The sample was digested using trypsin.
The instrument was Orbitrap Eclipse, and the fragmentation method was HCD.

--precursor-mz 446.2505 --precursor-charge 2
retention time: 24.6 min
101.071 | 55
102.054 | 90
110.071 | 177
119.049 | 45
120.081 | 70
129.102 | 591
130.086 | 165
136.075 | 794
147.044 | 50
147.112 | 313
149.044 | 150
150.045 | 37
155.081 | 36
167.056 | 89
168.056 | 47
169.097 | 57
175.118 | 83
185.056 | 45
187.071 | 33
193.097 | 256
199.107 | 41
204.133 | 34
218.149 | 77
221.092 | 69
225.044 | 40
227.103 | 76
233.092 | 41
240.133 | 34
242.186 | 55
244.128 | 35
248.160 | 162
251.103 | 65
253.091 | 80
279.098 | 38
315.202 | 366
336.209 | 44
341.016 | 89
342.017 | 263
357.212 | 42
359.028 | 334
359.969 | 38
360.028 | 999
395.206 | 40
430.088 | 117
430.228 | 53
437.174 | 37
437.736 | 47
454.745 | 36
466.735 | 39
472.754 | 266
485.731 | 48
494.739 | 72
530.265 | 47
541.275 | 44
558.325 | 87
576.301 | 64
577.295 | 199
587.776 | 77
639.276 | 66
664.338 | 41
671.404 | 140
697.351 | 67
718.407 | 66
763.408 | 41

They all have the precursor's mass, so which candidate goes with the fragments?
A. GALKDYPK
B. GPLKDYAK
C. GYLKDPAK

Choice C (GYLKDPAK). Counting the matched b and y ions gives 1 for A, 3 for B and 9 for C.

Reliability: confident
Peak labels: 147.112 is y1 +K | 218.149 is y2 +A | 315.202 is y3 +P | 430.228 is y4 +D | 558.325 is y5 +K | 671.404 is y6 +L | 336.209 is y6++ | 221.092 is b2 +GY | 577.295 is b5 +LKD | 129.102 is y1-H2O | 130.086 is y1-NH3 | 193.097 is a2 | 437.736 is precursor-NH3++ | 357.212 is LKD internal | 136.075 is imm(Y)